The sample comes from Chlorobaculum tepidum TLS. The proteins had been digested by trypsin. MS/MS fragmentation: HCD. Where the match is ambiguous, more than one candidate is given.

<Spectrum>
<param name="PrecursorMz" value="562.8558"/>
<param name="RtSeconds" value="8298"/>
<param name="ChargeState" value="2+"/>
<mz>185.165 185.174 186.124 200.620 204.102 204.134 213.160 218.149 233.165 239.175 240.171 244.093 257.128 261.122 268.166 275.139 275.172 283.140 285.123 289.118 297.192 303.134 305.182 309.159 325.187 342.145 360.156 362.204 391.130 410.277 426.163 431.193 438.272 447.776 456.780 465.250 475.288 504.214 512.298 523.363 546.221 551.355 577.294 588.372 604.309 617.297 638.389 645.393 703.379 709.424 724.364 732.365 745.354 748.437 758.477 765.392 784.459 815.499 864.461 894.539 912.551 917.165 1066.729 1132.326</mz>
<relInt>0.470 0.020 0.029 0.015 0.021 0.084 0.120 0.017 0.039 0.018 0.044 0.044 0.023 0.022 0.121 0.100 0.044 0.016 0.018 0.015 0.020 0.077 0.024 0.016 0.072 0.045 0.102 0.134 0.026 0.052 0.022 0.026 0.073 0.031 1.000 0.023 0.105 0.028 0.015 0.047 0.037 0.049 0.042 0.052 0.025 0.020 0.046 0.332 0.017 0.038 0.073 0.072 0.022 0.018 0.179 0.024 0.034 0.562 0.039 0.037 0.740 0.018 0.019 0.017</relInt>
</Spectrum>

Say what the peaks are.
204.13 (y(2) +GK); 275.17 (y(3) +A); 362.20 (y(4) +S); 475.29 (y(5) +L); 588.37 (y(6) +L); 645.39 (y(7) +G); 758.48 (y(8) +L); 815.50 (y(9) +G); 912.55 (y(10) +P); 456.78 (y(10)++); 213.16 (b(2) +IV); 186.12 (y(2)-H2O); 894.54 (y(10)-H2O); 447.78 (y(10)-H2O++); 185.17 (a(2)); 268.17 (PGL internal); 325.19 (PGLG internal); 438.27 (PGLGL internal); 551.36 (PGLGLL internal)

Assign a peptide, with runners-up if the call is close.
IVPGLGLLSAGK (confidence 99%)
Looks chimeric with: M(+15.99)DQLIQLVEATQQR/3 at m/z 563.63, with 391.13 (b(3)); 504.21 (b(4)); 617.30 (b(5)); 732.37 (y(6)); 745.35 (b(6))